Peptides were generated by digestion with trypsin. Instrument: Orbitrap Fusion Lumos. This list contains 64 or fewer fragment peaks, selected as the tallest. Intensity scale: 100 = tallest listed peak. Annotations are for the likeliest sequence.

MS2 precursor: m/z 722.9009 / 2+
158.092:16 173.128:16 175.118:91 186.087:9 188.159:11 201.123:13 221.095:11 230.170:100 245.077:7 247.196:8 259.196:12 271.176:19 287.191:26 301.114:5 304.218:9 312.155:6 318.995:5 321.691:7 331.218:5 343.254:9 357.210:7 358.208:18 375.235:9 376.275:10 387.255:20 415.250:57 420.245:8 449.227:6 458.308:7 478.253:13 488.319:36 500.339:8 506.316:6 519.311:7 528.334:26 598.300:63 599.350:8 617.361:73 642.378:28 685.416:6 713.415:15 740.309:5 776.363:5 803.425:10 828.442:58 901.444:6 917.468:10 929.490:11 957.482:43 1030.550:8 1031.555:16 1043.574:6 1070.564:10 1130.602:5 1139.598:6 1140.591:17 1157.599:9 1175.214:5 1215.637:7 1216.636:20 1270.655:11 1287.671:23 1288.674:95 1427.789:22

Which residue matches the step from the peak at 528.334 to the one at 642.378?
The residue matching the gap of 114.044 is asparagine (N), residue mass 114.043.

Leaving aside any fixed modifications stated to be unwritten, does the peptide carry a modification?
Yes, namely a TMT 6/10/11-plex tag on the N-terminus.

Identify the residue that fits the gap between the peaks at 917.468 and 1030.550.
Observed difference: 113.082. Matching residue: leucine or isoleucine (L/I). Residue mass: 113.084.

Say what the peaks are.
y1 +R 175.12, y3 +SL 375.24, y4 +I 488.32, y5 +E 617.36, y7 +AD 803.43, y8 +N 917.47, y9 +L 1030.55, b1 +(tmt)-G 287.19, b2 +Q 415.25, b3 +L 528.33, b4 +N 642.38, b5 +A 713.42, b6 +D 828.44, b7 +E 957.48, b8 +I 1070.56, b9 +S 1157.60, y1-NH3 158.09, y2-NH3 271.18, y3-NH3 358.21, y5-H2O 599.35, b9-H2O 1139.60, a1 259.20, a2 387.26, a3 500.34, a5 685.42, a7 929.49, internal IS-CO 173.13, internal NA 186.09, internal IS 201.12, internal DE 245.08, internal NAD 301.11, cleaved tag 230.17

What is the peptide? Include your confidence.
(tmt)-GQLNADEISLR
How sure: 0.99

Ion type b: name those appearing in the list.
b1, b2, b3, b4, b5, b6, b7, b8 and b9.

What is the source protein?
Eukaryotic translation initiation factor 4 gamma 2 (Eif4g2, Q62448), residues 464 to 474.